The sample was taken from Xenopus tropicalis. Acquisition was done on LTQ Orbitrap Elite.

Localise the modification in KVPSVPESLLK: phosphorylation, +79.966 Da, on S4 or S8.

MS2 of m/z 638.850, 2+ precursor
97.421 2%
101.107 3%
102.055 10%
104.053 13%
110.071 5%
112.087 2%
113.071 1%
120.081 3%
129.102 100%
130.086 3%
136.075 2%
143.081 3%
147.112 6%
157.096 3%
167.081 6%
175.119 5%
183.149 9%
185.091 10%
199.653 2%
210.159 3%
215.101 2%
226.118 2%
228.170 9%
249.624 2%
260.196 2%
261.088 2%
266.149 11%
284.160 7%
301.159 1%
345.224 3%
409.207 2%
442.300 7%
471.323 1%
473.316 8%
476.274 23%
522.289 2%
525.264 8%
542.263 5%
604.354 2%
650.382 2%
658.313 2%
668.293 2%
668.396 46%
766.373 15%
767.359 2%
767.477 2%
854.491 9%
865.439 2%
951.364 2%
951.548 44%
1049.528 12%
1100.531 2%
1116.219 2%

The peptide is KVPSVPES[+79.9663]LLK; the site is S8. It is S8, and not S4, that fits y6 at 766.373 and y7 at 865.439.

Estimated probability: 0.99
Ions assigned: a1 (101.107); immonium E (102.055); y1-H2O (129.102); y1-NH3 (130.086); y1 (147.112); int(PS-CO) (157.096); int(PS-H2O) (167.081); int(PS) (185.091); b2-H2O (210.159); b2 (228.170); y2 (260.196); int(VPS-H2O) (266.149); int(VPS) (284.160); y4-H3PO4 (442.300); y9-H3PO4²⁺ (476.274); y9²⁺ (525.264); y6-H3PO4 (668.396); y6 (766.373); y8-H3PO4 (854.491); y7 (865.439); y9-H3PO4 (951.548); y9 (1049.528)